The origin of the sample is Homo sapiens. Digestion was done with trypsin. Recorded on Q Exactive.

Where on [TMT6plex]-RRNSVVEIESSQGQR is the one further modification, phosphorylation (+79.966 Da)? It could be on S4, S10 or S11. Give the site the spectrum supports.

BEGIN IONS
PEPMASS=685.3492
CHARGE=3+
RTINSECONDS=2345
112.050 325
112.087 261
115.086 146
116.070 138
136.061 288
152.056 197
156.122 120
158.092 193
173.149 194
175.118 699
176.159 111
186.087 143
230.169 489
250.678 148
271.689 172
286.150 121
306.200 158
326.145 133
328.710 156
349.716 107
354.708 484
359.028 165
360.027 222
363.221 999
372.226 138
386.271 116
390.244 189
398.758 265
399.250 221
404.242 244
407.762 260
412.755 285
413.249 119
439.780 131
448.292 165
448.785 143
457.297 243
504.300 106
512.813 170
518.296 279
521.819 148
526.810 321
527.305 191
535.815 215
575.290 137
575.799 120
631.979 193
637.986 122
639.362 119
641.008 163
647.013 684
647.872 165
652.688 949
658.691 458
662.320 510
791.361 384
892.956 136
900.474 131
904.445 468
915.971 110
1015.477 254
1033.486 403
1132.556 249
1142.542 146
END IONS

The site is S4, and the peptide is written [TMT6plex]-RRNS[Phospho]VVEIESSQGQR. The ions y6 at 662.320, y8 at 904.445 and y9 at 1033.486 fit S4 and not S10. Supporting ion data: y6 at 662.320, y8 at 904.445 and y9 at 1033.486. Fit: S4, not S11.

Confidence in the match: 0.99
Marked peaks:
imm(R-NH3) 112.087
y1-NH3 158.092
y1 175.118
int. QG 186.087
cleaved tag 230.169
b2²⁺ 271.689
y2-NH3 286.150
b3²⁺ 328.710
b4-H3PO4²⁺ 363.221
b1 386.271
b5-H3PO4²⁺ 412.755
b7-H3PO4²⁺ 526.810
y5 575.290
b7²⁺ 575.799
b9-H3PO4²⁺ 647.872
precursor-H3PO4³⁺ 652.688
y6 662.320
y7 791.361
y8 904.445
y9-H2O 1015.477
y9 1033.486
y10 1132.556